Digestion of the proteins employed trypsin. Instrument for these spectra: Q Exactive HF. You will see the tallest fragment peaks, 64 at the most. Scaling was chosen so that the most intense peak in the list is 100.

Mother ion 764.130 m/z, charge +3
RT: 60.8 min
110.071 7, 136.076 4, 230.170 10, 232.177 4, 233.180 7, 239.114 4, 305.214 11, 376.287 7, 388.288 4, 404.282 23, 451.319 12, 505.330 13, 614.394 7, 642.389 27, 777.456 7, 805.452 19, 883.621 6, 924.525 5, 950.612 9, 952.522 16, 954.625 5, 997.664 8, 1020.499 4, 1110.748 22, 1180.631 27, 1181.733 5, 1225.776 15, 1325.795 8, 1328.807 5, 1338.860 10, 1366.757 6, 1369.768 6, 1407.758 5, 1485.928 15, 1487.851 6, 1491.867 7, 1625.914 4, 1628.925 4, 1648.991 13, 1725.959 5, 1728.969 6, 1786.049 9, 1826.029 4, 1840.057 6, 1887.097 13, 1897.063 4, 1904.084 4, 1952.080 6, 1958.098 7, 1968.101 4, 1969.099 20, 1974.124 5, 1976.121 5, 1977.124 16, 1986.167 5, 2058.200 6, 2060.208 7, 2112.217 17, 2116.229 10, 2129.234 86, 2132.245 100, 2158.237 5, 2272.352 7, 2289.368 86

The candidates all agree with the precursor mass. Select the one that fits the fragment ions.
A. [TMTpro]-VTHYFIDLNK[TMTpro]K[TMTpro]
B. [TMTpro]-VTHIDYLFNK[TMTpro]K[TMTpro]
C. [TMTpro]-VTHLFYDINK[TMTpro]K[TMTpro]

A
The matched b and y ions number 18 for A, 11 for B and 14 for C.

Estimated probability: 99%
Identified fragments:
Imm-H: 110.071
Imm-Y: 136.076
whole tag: 305.214
a1: 376.287
b1: 404.282
y1: 451.319
b2: 505.330
a3: 614.394
b3: 642.389
a4: 777.456
b4: 805.452
y2: 883.621
a5: 924.525
b5: 952.522
y3: 997.664
y4: 1110.748
b7: 1180.631
y5: 1225.776
y6: 1338.860
b9: 1407.758
y7: 1485.928
y8: 1648.991
y9: 1786.049
b10: 1840.057
y10: 1887.097